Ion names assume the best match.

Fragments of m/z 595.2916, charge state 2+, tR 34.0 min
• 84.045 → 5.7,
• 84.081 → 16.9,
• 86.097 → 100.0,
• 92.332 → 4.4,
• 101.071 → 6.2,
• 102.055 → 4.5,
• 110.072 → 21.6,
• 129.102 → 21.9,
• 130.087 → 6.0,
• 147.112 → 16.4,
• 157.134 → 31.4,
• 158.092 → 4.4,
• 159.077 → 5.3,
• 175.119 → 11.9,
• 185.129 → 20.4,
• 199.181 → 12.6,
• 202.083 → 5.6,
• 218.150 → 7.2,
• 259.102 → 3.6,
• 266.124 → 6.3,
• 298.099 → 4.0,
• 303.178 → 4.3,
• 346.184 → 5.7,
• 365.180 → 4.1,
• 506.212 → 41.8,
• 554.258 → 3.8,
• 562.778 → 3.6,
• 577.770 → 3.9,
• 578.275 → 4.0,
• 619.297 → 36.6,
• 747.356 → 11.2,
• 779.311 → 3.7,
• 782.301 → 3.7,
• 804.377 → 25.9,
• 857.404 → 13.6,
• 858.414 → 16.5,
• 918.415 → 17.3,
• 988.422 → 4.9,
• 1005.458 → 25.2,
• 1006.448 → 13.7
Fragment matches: y_1 175.12, y_3 346.18, y_4 506.21, y_5 619.30, y_6 747.36, y_7 804.38, y_8 918.42, y_9 1005.46, b_2 185.13, y_1-NH3 158.09, y_9-NH3 988.42, b_6-NH3 554.26, a_2 157.13, internal-AS 159.08, internal-SN 202.08, internal-SNG 259.10, Imm-Q-NH3 84.05, Imm-L/I 86.10, Imm-Q 101.07
First choice: LASNGQIC[Carbamidomethyl]NGR [secure]
Mods: carbamidomethylation on C8 | Calculated mass: 1188.5670 Da | Explained intensity: 66% | Backbone bonds with an ion: 8 of 10 | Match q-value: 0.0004 | From protein: Integrin beta-1 (Itgb1, P09055) | Protein positions: 600-610 | Taxon: Mus musculus

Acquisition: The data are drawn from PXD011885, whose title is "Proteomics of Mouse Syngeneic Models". Species sampled: Mus musculus. Recorded for this sample: strain: 4T1; tumor type: breast cancer; extract: membrane-enriched fraction. Cleaved with trypsin. These are HCD spectra acquired on Q Exactive.